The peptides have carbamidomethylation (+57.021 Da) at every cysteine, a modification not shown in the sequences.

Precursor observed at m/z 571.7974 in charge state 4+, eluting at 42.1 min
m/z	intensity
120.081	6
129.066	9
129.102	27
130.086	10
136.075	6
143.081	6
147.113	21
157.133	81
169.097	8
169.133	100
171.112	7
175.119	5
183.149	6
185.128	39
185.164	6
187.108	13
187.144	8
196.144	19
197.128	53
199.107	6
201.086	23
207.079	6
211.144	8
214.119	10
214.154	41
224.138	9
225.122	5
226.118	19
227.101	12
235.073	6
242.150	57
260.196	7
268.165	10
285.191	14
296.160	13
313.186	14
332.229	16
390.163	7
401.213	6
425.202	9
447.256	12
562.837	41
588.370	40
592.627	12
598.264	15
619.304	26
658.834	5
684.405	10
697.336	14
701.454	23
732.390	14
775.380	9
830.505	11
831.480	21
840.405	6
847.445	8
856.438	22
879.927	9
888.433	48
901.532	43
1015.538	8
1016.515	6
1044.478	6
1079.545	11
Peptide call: ALGAPVPEYAHVSM(ox)ILGDDGKK (prob. 0.99)
PTMs: oxidation on M14; Molecular formula: C101H162N26O32S; Mass error: +1.6 ppm; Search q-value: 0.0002; Residues the ladder does not order: A1-L2, P5-V6, P7-E8, Y9-V12, S13-I15, G17-D18, G20-K21
Annotated peaks:
a(2): 157.133
b(3): 242.150
y(16) 2+: 888.433
a(3): 214.154
b(2): 185.128
y(1)-H2O: 129.102
y(6): 619.304
y(16)-CH4SO 2+: 856.438
y(1): 147.113
int GAP: 226.118
y(3): 332.229
int PEYAH: 598.264
b(4): 313.186
a(4): 285.191
y(7): 732.390
y(16) 3+: 592.627
y(4): 447.256
y(10): 1079.545
int APV: 268.165
y(1)-NH3: 130.086
b(3)-H2O: 224.138
y(16)-NH3 2+: 879.927
y(14) 2+: 775.380
y(10)-CH4SO: 1015.538
int PEY: 390.163
Imm-Y: 136.075

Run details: The peptides result from digestion with trypsin. Setup: Q Exactive, HCD.